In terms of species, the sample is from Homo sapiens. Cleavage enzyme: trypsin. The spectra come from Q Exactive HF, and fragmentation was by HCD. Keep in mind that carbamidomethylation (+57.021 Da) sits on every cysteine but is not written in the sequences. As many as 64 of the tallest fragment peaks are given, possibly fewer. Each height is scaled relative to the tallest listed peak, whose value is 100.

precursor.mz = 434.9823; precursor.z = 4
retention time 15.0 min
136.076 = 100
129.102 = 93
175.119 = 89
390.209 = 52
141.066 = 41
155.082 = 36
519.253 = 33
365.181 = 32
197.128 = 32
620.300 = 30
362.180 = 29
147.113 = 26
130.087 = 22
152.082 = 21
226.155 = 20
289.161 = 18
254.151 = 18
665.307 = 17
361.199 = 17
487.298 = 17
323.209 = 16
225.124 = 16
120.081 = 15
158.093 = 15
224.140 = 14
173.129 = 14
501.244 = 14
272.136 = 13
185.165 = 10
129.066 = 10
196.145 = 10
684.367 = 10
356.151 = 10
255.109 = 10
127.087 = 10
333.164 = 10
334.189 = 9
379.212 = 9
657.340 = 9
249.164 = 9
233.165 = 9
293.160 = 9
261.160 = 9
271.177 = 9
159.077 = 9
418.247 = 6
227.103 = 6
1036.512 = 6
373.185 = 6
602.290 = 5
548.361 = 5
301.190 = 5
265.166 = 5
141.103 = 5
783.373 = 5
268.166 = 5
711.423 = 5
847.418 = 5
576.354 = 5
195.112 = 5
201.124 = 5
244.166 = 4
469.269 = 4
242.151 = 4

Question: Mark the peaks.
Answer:
175.12  y1
289.16  y2
390.21  y3
519.25  y4
620.30  y5
783.37  y6
1036.51  y9
242.15  b2
379.21  b3
158.09  y1-NH3
272.14  y2-NH3
373.19  y3-NH3
501.24  y4-H2O
602.29  y5-H2O
224.14  b2-H2O
225.12  b2-NH3
361.20  b3-H2O
362.18  b3-NH3
469.27  b9-NH3(2+)
127.09  PG-CO internal
155.08  PG internal
195.11  PP internal
226.16  PK internal
254.15  PGV internal
323.21  PPK internal
576.35  PPKPGV internal
136.08  imm. Y

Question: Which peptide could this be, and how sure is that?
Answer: QIHPPKPGVYTETNR (prob. 0.99)